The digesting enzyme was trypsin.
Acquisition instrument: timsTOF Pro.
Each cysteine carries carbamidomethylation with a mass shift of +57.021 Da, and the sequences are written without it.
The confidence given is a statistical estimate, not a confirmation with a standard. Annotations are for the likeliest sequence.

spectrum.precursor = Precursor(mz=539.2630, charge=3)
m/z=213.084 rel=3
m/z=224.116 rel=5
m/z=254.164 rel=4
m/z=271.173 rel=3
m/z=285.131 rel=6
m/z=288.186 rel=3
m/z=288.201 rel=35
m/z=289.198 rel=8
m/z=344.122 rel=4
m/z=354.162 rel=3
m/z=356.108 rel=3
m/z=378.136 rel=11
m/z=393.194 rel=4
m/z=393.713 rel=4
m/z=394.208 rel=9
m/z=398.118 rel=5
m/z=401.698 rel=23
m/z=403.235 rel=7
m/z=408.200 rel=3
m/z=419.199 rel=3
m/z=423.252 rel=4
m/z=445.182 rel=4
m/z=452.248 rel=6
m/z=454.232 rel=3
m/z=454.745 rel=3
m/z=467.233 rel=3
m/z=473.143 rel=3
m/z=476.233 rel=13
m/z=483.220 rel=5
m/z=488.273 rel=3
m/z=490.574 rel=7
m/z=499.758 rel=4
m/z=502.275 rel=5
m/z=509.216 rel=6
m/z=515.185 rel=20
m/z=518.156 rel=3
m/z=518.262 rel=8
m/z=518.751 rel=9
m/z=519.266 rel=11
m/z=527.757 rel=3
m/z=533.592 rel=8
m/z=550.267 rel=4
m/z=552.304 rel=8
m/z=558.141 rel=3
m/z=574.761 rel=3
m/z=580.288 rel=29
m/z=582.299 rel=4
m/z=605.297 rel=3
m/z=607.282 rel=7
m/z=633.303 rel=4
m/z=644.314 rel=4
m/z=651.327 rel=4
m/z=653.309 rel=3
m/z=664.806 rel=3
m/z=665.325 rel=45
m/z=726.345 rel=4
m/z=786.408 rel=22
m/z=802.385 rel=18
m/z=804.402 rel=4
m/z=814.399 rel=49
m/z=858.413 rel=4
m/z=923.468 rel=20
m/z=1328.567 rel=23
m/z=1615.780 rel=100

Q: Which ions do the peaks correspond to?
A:
- y2, 288.201
- y3, 403.235
- y4, 518.262
- y5, 665.325
- y6, 802.385
- y6++, 401.698
- y8++, 518.751
- b4, 580.288
- b6, 814.399
- b7++, 476.233
- b9++, 607.282
- b10, 1328.567
- y2-NH3, 271.173
- y9-NH3++, 574.761
- y11-NH3++, 726.345
- b7-H2O++, 467.233
- a3, 423.252
- a6, 786.408
- p-NH3+++, 533.592
- p, 1615.780
- int HFDD, 515.185

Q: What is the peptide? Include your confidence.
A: FFREPHHFDDLR (confidence 0.99)

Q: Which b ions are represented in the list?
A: b4, b6, b7, b9 and b10.

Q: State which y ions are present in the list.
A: y2, y3, y4, y5, y6 and y8.